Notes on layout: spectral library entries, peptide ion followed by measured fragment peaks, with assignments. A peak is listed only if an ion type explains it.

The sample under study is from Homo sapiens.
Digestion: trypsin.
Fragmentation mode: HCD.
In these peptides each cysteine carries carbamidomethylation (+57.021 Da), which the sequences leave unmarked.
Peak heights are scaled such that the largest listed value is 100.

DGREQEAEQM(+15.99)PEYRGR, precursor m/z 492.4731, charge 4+
173.092 8 int EA-CO
201.088 11 int EA
240.098 16 int EQ-H2O
258.109 4 int EQ
276.157 21 y4++
293.633 8 b5++
329.156 13 b3
349.641 12 b6-NH3++
358.156 16 b6++
380.691 11 y6-NH3++
389.204 83 y6++
430.207 8 a4
430.724 21 y7-CH4SO++
440.189 9 b4-H2O
458.200 19 b4
462.722 32 y7++
494.752 63 y8-CH4SO++
517.748 7 y8-H2O++
518.242 22 y8-NH3++
526.751 59 y8++
558.263 7 a5
559.274 100 y9-CH4SO++
569.236 4 b5-NH3
582.268 26 y9-H2O++
586.260 55 b5
591.273 61 y9++
594.793 73 y10-CH4SO++
626.791 57 y10++
682.311 9 y11-H2O++
687.305 19 a6
697.295 7 b6-H2O
698.276 12 b6-NH3
715.301 60 b6
760.375 20 y6-NH3
769.315 9 b7-NH3
777.403 10 y6
786.337 25 b7
915.381 8 b8
Estimated confidence: 99%

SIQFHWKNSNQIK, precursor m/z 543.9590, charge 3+
110.072 7 Imm-H
120.081 7 Imm-F
129.103 9 y1-H2O
130.087 5 y1-NH3
147.114 7 y1
173.130 100 a2
201.125 14 b2
260.198 3 y2
285.137 8 int FH
324.148 5 int HW
329.184 2 b3
407.722 5 y7-NH3++
413.196 10 int QFH
471.217 2 int FHW
509.280 5 y8++
577.815 22 y9++
589.336 6 y5
599.280 2 int QFHW
651.346 18 y10++
685.368 2 y6-H2O
703.380 13 y6
706.371 25 y11-H2O++
706.866 49 y11-NH3++
715.375 27 y11++
814.445 6 y7-NH3
831.469 11 y7
1000.541 2 y8-NH3
1017.557 18 y8
1154.625 5 y9
Estimated confidence: 99%

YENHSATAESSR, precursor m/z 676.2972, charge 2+
110.072 37 Imm-H
112.087 6 Imm-R-NH3
136.076 20 Imm-Y
158.093 6 y1-NH3
175.119 27 y1
224.114 8 int NH-CO
252.110 16 int NH
265.119 17 a2
293.113 17 b2
339.140 4 int NHS
349.183 15 y3
464.219 14 y9-H2O++
473.223 31 y9++
478.222 8 y4
516.220 22 a4
521.238 7 y10-H2O++
521.734 14 y10-NH3++
530.245 31 y10++
544.215 9 b4
549.263 14 y5
585.764 4 y11-H2O++
594.768 11 y11++
631.249 10 b5
650.310 23 y6
667.294 25 precursor-H2O++
667.785 43 precursor-NH3++
721.348 45 y7
790.365 7 y8-H2O
791.354 6 y8-NH3
803.326 5 b7
808.380 100 y8
945.439 21 y9
1059.489 15 y10
Estimated confidence: 99%

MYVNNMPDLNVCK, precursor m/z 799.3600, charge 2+
129.102 77 y1-H2O
130.086 25 y1-NH3
136.075 27 Imm-Y
147.112 20 y1
185.092 6 int PD-CO
213.088 22 int PD
214.119 10 int VN
228.135 9 int LN
267.116 100 a2
295.111 75 b2
307.143 34 y2
328.163 21 int VNN
360.135 9 int NNM
394.180 11 b3
406.215 6 y3
440.216 21 int PDLN
520.257 8 y4
539.285 10 int PDLNV
633.346 11 y5
845.422 77 y7
976.459 10 y8
1090.504 9 y9
1204.550 26 y10
Estimated confidence: 99%